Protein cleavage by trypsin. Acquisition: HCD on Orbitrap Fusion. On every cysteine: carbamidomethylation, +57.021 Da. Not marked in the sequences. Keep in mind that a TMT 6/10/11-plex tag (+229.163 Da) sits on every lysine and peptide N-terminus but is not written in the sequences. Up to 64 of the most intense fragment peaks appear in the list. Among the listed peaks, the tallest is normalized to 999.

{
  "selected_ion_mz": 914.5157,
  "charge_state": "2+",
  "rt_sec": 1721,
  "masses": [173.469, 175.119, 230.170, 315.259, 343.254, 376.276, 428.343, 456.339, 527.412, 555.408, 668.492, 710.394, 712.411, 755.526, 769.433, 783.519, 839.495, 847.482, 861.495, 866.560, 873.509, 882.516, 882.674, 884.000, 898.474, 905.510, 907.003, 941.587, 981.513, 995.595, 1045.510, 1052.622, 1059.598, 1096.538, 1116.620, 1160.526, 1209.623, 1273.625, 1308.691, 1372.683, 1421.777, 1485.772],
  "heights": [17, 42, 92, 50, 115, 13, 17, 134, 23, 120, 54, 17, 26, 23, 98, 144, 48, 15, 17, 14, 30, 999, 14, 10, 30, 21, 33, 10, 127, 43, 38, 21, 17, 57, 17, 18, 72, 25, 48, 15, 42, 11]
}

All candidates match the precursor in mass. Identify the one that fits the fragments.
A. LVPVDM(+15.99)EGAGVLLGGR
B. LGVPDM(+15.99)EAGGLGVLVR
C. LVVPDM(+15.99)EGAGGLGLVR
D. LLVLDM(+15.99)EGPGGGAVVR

LLVLDM(+15.99)EGPGGGAVVR, labeled D. In terms of matched b and y ions, the counts are 3 for A, 3 for B, 3 for C and 15 for D.

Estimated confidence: 99%
Peak annotations: 882.516 (p-CH4SO++), 783.519 (b(5)+), 456.339 (b(2)+), 981.513 (y(11)-CH4SO+), 555.408 (b(3)+), 343.254 (b(1)+), 769.433 (y(9)+), 230.170 (intact tag), 1209.623 (y(13)-CH4SO+), 1096.538 (y(12)-CH4SO+), 668.492 (b(4)+), 315.259 (a(1)+), 1308.691 (y(14)-CH4SO+), 995.595 (b(7)-CH4SO+), 175.119 (y(1)+), 1421.777 (y(15)-CH4SO+), 1045.510 (y(11)+), 898.474 (y(10)+), 712.411 (y(8)+), 1273.625 (y(13)+), 527.412 (a(3)+), 755.526 (a(5)+), 905.510 (p-H2O++), 1052.622 (b(8)-CH4SO+), 1059.598 (b(7)+), 1116.620 (b(8)+), 428.343 (a(2)+), 1372.683 (y(14)+), 866.560 (b(6)-CH4SO+), 1485.772 (y(15)+)